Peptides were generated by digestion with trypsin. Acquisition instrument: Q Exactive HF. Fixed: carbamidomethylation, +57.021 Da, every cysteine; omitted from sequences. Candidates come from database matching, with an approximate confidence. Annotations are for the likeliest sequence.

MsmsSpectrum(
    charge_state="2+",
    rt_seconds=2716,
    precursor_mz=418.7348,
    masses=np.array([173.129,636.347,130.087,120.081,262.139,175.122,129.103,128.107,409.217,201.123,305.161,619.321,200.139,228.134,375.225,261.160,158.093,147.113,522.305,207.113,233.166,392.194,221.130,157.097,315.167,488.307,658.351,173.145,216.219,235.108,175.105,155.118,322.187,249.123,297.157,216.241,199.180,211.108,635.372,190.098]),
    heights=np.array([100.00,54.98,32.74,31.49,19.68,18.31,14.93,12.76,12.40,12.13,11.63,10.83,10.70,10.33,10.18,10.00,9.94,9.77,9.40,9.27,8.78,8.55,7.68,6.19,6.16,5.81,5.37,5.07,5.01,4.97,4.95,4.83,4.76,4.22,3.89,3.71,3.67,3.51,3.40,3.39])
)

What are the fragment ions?
175.12  y1+ +R
322.19  y2+ +F
409.22  y3+ +S
522.31  y4+ +L
636.35  y5+ +N
201.12  b2+ +TV
315.17  b3+ +N
158.09  y1-NH3+
305.16  y2-NH3+
392.19  y3-NH3+
619.32  y5-NH3+
297.16  b3-H2O+
173.13  a2+
200.14  int NL-CO
207.11  int SF-CO
228.13  int NL
235.11  int SF
120.08  F immonium

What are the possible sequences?
TVNLSFR (confidence 99%)